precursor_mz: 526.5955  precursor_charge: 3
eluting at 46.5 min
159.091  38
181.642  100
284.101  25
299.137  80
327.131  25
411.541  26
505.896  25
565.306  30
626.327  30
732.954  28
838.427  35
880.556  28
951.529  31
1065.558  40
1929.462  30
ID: YYWNLSK(+58.01)NIYR (moderate, 75%)
Fragment assignments: 299.137 (a2), 1065.558 (y8), 159.091 (immonium W), 838.427 (y6), 951.529 (y7), 565.306 (y4), 626.327 (y9^2), 327.131 (b2)

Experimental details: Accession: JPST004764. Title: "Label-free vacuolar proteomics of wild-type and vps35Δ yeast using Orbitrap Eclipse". Taxon: Saccharomyces cerevisiae. The sample: strain: BY4741; material: isolated vacuoles; genotype: vps35 deletion; time: stationary phase. Proteins were digested with trypsin. Fragmentation by HCD; spectra measured on Orbitrap Eclipse.